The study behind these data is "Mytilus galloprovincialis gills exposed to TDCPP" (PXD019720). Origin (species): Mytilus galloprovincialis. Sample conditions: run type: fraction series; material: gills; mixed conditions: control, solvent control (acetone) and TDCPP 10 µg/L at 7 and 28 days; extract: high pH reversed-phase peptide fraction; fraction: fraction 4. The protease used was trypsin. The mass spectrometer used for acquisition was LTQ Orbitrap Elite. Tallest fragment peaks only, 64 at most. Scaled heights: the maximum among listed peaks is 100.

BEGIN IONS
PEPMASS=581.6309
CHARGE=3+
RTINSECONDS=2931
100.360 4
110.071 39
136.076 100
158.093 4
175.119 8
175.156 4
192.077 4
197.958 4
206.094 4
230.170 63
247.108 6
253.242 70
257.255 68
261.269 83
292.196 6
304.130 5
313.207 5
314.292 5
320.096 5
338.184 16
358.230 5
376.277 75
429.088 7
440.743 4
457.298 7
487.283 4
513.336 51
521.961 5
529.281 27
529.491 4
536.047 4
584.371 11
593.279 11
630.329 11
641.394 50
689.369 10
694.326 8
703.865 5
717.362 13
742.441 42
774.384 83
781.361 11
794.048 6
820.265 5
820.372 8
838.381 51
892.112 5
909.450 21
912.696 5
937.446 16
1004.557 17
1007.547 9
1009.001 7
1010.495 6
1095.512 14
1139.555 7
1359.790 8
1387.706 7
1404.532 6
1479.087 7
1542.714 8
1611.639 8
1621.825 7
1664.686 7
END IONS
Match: [+229.1629]-M[+15.9949]TDTSGYTGAHK[+229.1629] (99%)
Molecular formula: C68[13C]8H121N17[15N]2O25S
Calculated mass: 1741.8711 Da
Error: -0.1 ppm
Explained intensity: 58%
Bonds covered: 9 of 11
From protein: Tubulin polymerization-promoting protein family member 3 (MGAL_10B070910, A0A8B6EIH5)
Protein positions: 131-142
Organism: Mytilus galloprovincialis
Peaks accounted for: 376.277 [y1], 513.336 [y2], 584.371 [y3], 641.394 [y4], 742.441 [y5], 593.279 [b3], 694.326 [b4], 781.361 [b5], 838.381 [b6], 529.281 [b3-CH4SO], 630.329 [b4-CH4SO], 717.362 [b5-CH4SO], 774.384 [b6-CH4SO], 820.372 [b6-H2O], 937.446 [b7-CH4SO], 1095.512 [b9-CH4SO], 110.071 [Imm-H], 136.076 [Imm-Y], 230.170 [cleaved tag]